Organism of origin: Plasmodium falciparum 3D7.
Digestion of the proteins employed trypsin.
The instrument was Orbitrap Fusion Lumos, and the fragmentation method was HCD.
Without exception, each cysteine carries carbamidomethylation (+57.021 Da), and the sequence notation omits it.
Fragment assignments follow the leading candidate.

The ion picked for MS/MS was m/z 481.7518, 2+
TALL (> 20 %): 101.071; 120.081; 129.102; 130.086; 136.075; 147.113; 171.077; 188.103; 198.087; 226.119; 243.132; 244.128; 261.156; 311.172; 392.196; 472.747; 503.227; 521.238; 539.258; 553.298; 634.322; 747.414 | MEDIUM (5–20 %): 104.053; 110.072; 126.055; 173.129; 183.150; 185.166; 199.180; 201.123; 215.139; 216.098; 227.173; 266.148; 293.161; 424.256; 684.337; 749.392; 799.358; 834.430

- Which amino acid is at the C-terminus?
  K = lysine.

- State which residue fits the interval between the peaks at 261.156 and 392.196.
  The interval measures 131.040 and matches methionine (M), residue mass 131.040.

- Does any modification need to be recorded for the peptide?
  No, none.

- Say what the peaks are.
  147.113 y1+, 261.156 y2+, 392.196 y3+, 521.238 y4+, 634.322 y5+, 747.414 y6+, 216.098 b2+, 129.102 y1-H2O+, 130.086 y1-NH3+, 244.128 y2-NH3+, 503.227 y4-H2O+, 198.087 b2-H2O+, 311.172 b3-H2O+, 424.256 b4-H2O+, 553.298 b5-H2O+, 684.337 b6-H2O+, 799.358 b7-NH3+, 101.071 a1+, 188.103 a2+, 472.747 precursor-H2O++, 173.129 SL-CO internal, 199.180 LL-CO internal, 201.123 SL internal, 215.139 LE-CO internal, 227.173 LL internal, 243.132 LE internal, 104.053 imm. M

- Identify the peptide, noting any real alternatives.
  QSLLEMNK [near certain]

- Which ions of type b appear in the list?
  b2.